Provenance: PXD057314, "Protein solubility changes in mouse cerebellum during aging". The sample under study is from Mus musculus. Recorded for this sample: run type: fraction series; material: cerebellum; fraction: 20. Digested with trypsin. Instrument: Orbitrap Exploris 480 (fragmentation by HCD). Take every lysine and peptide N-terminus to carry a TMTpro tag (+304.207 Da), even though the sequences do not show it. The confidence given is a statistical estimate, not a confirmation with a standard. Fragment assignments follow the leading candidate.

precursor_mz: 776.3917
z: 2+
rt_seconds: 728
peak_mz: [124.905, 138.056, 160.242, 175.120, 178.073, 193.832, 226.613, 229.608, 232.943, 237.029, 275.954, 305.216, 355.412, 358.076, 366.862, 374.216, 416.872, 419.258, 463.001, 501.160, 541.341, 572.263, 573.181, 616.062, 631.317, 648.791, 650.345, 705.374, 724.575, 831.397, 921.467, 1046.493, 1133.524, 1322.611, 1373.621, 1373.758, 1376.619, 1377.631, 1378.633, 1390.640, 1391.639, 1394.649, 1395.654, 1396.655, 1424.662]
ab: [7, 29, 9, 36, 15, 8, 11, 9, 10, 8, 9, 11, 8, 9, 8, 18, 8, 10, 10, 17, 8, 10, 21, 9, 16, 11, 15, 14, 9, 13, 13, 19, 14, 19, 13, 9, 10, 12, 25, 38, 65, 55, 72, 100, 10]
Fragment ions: 175.120 = y1, 374.216 = y3, 631.317 = y5, 831.397 = y7, 1046.493 = y10, 1133.524 = y11, 419.258 = b1, 650.345 = b4, 921.467 = b7, 305.216 = tag ion
Rank 1: NSGSAAEQEQAR
Confidence in the match: 99%
Formula: C55[13C]7H103N19[15N]2O25; Theoretical neutral mass: 1550.7610 Da; Precursor error: +5.1 ppm; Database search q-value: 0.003; From protein: Metal transporter CNNM1 (Cnnm1, Q0GA42); Organism: Mus musculus